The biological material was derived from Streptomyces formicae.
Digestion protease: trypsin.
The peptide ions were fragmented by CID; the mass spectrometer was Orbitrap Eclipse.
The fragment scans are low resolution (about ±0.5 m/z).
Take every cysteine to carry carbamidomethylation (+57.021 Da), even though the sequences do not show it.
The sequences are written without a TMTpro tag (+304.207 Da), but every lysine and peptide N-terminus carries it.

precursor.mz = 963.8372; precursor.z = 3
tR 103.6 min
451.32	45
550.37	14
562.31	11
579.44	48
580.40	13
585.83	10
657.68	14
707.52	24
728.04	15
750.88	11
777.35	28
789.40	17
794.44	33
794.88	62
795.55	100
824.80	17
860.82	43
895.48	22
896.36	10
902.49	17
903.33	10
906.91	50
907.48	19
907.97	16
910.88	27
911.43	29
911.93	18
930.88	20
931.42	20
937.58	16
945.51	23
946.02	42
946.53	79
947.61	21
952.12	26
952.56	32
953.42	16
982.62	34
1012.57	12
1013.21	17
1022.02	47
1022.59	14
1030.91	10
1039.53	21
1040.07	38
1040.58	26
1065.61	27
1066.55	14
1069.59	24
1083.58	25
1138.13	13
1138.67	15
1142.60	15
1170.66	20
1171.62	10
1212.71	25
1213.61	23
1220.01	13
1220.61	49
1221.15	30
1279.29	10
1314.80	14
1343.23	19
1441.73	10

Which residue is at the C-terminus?
K (lysine).

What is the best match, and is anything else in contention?
NLDAAYLFTQFMTSSTSQQK
Conf.: firm
Alternatives: none

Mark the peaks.
- 794.88: b11++
- 579.44: y2
- 451.32: y1
- 860.82: b12++
- 982.62: y6
- 794.44: y4
- 952.56: b6
- 1065.61: b7
- 1212.71: b8
- 707.52: y3
- 1069.59: y7
- 945.51: b14-H2O++
- 1213.61: b8 M+1
- 895.48: y5
- 1039.53: b16-H2O++
- 1170.66: y8
- 789.40: b5 or y11++
- 953.42: b6 M+1
- 1066.55: b7 M+1
- 580.40: y2 M+1
- 1171.62: y8 M+1
- 585.83: y8++
- 1441.73: b10
- 896.36: y5 M+1

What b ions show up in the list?
b6, b7, b8, b10, b11 and b12.

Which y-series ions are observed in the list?
y1, y2, y3, y4, y5, y6, y7 and y8.